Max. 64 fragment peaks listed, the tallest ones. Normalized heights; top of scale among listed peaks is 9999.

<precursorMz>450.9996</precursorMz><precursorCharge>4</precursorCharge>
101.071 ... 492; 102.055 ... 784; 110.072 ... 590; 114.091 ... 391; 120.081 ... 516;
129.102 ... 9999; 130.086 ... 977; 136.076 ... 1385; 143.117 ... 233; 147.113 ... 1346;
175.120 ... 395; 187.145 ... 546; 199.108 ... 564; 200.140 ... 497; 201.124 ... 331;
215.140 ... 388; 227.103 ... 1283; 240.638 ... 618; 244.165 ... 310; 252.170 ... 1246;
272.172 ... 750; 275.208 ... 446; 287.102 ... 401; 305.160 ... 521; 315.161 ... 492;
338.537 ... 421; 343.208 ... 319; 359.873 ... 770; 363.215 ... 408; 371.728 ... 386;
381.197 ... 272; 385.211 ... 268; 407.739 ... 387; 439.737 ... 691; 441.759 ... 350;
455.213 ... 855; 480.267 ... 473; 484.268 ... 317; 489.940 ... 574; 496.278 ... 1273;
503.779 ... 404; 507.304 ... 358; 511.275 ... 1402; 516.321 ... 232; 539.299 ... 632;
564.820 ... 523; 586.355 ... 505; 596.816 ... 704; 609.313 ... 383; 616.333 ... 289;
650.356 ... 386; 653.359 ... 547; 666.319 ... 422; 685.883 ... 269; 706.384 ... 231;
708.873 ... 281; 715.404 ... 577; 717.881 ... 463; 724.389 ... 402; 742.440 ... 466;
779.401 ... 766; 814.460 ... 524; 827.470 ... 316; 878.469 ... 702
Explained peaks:
  129.102 y(1)-H2O
  511.275 y(13)³⁺
  147.113 y(1)
  496.278 b(4)
  252.170 b(2)-H2O
  130.086 y(1)-NH3
  455.213 int. PEID
  102.055 immonium E
  359.873 y(9)³⁺
  779.401 y(6)
  596.816 y(10)²⁺
  878.469 y(7)
  439.737 y(7)²⁺
  539.299 y(9)²⁺
  715.404 y(6)-CH4SO
  653.359 y(11)²⁺
  564.820 y(10)-CH4SO²⁺
  586.355 y(5)-CH4SO
  717.881 y(12)²⁺
  275.208 y(2)
  724.389 b(6)
  114.091 a(1)
  407.739 y(7)-CH4SO²⁺
  650.356 y(5)
  507.304 y(9)-CH4SO²⁺
  708.873 y(12)-H2O²⁺
  381.197 y(6)-H2O²⁺
  685.883 y(12)-CH4SO²⁺
  706.384 b(6)-H2O
Plausible peptides: {"(fo)-IKPEIDAKVEEM(ox)VKK": "85%"}
Modified residues: formylation on the N-terminus and oxidation on M12
Formula: C79H137N19O26S
Precursor error: -0.6 ppm
Intensity explained: 63%
Organism: Saccharomyces cerevisiae
Precursor neutral mass: 1799.969 Da
Order taken from the database: I1-K2, A7-K8, E11-V13

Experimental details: The biological material was derived from Saccharomyces cerevisiae. Experimental condition: material: mitochondria. Digestion: trypsin. Mass spectrometer: Orbitrap Exploris 480.